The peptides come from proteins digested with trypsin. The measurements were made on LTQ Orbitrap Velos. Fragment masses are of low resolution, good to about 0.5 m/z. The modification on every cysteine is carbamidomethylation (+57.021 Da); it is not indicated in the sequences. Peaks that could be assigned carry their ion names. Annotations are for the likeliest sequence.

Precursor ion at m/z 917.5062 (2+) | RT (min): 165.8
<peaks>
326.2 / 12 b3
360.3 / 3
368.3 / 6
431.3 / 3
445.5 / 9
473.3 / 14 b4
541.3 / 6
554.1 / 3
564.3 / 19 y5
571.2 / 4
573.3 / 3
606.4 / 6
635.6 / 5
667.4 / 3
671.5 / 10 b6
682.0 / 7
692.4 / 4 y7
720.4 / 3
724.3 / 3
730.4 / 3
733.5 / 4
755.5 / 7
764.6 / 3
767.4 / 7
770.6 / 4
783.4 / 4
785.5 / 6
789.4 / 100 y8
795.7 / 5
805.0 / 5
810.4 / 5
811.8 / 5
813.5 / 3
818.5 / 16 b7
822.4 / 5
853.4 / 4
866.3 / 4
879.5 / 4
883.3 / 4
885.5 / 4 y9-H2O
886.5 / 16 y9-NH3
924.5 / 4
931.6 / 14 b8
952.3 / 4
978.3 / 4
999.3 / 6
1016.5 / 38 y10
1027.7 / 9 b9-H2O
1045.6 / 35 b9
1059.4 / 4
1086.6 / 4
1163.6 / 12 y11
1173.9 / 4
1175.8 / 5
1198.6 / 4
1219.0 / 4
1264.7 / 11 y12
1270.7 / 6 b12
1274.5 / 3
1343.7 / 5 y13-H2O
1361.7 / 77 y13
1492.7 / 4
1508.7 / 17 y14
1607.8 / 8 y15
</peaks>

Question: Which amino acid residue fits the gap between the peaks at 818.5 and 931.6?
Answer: The spacing of 113.1 matches leucine or isoleucine (L/I), whose residue mass is 113.1.

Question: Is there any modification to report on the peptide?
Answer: None.

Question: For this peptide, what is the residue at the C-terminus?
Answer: Arginine, R.

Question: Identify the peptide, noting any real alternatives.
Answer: IIVFPTFLNPGASSNTR
ID confidence: very high
Alternative assignments: none

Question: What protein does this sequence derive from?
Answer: COP9 signalosome, subunit CSN8 family protein (CGC21_20190, A0A3S7X5G0), residues 44 to 60 (other genes whose proteins hold it: 1).

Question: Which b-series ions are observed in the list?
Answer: b3, b4, b6, b7, b8, b9 and b12.